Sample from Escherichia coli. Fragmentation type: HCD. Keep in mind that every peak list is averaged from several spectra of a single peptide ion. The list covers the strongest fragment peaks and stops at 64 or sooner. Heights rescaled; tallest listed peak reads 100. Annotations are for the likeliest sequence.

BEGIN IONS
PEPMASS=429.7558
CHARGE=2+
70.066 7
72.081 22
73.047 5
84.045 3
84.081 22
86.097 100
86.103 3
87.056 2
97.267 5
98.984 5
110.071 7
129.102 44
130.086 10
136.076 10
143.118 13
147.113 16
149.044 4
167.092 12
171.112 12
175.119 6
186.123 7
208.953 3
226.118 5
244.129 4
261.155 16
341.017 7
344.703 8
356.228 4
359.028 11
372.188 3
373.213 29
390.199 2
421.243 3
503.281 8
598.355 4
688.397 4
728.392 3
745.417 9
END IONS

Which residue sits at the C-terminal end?
Lysine, K.

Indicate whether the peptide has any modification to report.
No.

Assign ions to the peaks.
| m/z | ion |
|---|---|
| 147.113 | y1 |
| 261.155 | y2 |
| 390.199 | y3 |
| 503.281 | y4 |
| 688.397 | y6 |
| 344.703 | y6²⁺ |
| 745.417 | y7 |
| 373.213 | y7²⁺ |
| 171.112 | b2 |
| 356.228 | b4 |
| 598.355 | b6 |
| 129.102 | y1-H2O |
| 130.086 | y1-NH3 |
| 244.129 | y2-NH3 |
| 372.188 | y3-H2O |
| 728.392 | y7-NH3 |
| 143.118 | a2 |
| 421.243 | parent-NH3²⁺ |
| 186.123 | internal GK |
| 84.045 | imm. E-H2O |
| 84.081 | imm. K-NH3 |
| 86.097 | imm. L/I |
| 87.056 | imm. N |

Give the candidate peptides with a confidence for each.
LGGKLENK, probability 0.99

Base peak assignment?
m/z 86.097 = imm. L/I; the immonium ion of leucine or isoleucine.

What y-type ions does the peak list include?
y1, y2, y3, y4, y6 and y7.

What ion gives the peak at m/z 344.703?
m/z 344.703 corresponds to y6²⁺, i.e. the last 6 residues (GKLENK), charge 2+.